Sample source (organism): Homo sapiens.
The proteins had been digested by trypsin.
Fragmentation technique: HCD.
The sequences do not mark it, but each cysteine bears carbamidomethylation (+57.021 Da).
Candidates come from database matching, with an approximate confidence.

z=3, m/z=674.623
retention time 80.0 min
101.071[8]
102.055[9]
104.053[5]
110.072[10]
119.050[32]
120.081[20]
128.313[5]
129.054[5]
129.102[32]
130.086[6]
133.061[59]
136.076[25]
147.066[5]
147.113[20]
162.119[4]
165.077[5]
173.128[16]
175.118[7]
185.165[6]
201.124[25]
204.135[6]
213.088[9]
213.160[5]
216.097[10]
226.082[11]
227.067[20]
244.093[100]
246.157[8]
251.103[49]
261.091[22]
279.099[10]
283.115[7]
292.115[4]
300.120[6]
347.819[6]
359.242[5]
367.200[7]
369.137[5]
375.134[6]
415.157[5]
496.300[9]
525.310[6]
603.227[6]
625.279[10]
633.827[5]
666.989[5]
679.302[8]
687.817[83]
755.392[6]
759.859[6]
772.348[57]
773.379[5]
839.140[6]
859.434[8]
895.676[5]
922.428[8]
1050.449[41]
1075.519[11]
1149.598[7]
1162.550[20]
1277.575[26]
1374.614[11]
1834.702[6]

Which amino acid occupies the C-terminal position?
R, arginine.

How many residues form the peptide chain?
Number of residues: 18.

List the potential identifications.
DQMEGSPN(deam)SSESFEHIAR (0.99)

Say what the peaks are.
101.07: imm(Q), 102.06: imm(E), 104.05: imm(M), 110.07: imm(H), 120.08: imm(F), 175.12: y1, 213.09: internal PN(deam), 216.10: a2, 226.08: b2-H2O, 227.07: b2-NH3, 244.09: b2, 246.16: y2, 261.09: internal ME, 300.12: internal SPN(deam), 359.24: y3, 375.13: b3, 496.30: y4, 603.23: internal PN(deam)SSES, 679.30: y12-NH3^2, 687.82: y12^2, 755.39: y6-NH3, 859.43: y7, 1075.52: y9, 1162.55: y10, 1277.58: y11, 1374.61: y12

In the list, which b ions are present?
b2 and b3.